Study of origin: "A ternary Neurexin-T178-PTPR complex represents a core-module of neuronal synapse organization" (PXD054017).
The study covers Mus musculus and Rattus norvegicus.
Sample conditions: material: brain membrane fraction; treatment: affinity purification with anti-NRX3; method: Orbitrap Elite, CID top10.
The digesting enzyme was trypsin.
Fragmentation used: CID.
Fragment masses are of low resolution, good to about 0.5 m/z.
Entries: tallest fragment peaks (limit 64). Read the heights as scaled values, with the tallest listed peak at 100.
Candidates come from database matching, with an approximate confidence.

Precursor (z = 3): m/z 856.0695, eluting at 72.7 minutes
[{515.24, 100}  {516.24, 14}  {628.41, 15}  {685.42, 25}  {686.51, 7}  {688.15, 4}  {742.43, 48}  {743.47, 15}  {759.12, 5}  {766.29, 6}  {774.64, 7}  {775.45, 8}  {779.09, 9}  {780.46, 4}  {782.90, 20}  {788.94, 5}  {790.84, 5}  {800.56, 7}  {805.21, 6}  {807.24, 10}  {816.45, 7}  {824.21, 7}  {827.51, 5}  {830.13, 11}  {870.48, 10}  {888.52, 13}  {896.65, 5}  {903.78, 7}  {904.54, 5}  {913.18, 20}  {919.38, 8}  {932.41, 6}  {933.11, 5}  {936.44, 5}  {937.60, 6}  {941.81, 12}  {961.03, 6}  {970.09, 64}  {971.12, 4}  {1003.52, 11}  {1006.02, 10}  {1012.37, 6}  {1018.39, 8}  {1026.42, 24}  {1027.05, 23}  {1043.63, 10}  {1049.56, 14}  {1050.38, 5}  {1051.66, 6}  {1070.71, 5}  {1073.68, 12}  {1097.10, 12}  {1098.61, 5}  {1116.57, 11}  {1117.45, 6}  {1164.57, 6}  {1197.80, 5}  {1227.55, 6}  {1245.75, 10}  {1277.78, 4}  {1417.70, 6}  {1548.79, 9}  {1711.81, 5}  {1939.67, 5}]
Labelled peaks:
515.24 y4
628.41 y5 +L
685.42 y6 +G
742.43 y7 +G
896.65 y16^2+
1197.80 y22^2+
775.45 b8
888.52 b9 +L
1003.52 b10 +D
1116.57 b11 +L
1245.75 b12 +E
1417.70 b14 +GD
1548.79 b15 +M
1711.81 b16 +Y
913.18 b17^2+ +L
941.81 b18^2+ +G
970.09 b19^2+ +G
1026.42 b20^2+ +L
870.48 b9-18
1098.61 b11-18
1227.55 b12-18
961.03 b19-18^2+
516.24 y4 M+1
686.51 y6 M+1
743.47 y7 M+1
1117.45 b11 M+1
Match: TASGESEILDLEGDMYLGGLPENR
P(correct): 0.99
Modifications: none
Elemental formula: C108H172N28O42S
Calculated mass: 2565.1905 Da
Mass error: -1.5 ppm
Explained intensity: 61%
Observed mass: 2565.187 Da
Peptide ends: one end was not made by the enzyme
Stretches of unproven order: T1-A2, S3-I8, G13-D14, P21-R24